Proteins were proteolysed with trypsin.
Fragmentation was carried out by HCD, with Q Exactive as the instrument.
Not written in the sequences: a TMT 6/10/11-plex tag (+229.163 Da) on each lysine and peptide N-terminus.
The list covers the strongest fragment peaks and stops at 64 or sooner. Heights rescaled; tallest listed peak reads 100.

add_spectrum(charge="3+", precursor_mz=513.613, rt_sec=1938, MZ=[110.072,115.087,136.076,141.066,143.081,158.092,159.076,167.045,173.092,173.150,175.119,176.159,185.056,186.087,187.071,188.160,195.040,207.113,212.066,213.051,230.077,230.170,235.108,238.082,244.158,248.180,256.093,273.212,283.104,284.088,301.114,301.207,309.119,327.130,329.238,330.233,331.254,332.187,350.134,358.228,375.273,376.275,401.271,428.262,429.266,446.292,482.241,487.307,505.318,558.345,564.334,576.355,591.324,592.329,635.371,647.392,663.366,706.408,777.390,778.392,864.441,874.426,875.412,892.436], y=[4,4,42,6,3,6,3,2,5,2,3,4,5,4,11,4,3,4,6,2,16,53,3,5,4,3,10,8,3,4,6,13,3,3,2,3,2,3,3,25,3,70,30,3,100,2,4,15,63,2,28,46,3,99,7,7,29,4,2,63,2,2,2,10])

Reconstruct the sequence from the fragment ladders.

Precursor neutral mass is 1537.817 Da (m/z 513.613, charge state 3+).

y series from the C-terminal end, starting value H2O + H+ (19.018):
y1 376.275: +357.257 = K(+229.16)
y2 505.318: +129.043 = E
y3 576.355: +71.037 = A
y4 647.392: +71.037 = A
From the last y ion to the whole peptide (MH+): 891.43 = unidentified residues

From the N-terminus, the b series, with one proton (1.007) as its origin:
b1 301.207: +300.200 = A with the terminal +229.16
b2 358.228: +57.021 = G
b3 429.266: +71.038 = A
b4 592.329: +163.063 = Y
b5 663.366: +71.037 = A
b6 778.392: +115.026 = D
b7 892.436: +114.044 = N

The match is AGAYADNAAEK (calculated mass 1537.814 Da).

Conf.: 0.99
Annotation: 115.087 [internal AA-CO]; 136.076 [Imm-Y]; 143.081 [internal AA]; 158.092 [internal NA-CO]; 159.076 [internal AD-CO]; 186.087 [internal NA]; 187.071 [internal AD]; 207.113 [internal AY-CO]; 230.077 [internal DN]; 230.170 [intact tag]; 235.108 [internal AY]; 244.158 [y2-H2O^2]; 273.212 [a1]; 301.114 [internal ADN]; 301.207 [b1]; 330.233 [a2]; 350.134 [internal YAD]; 358.228 [b2]; 376.275 [y1]; 401.271 [a3]; 429.266 [b3]; 487.307 [y2-H2O]; 505.318 [y2]; 558.345 [y3-H2O]; 564.334 [a4]; 576.355 [y3]; 592.329 [b4]; 635.371 [a5]; 647.392 [y4]; 663.366 [b5]; 778.392 [b6]; 864.441 [a7]; 874.426 [b7-H2O]; 875.412 [b7-NH3]; 892.436 [b7]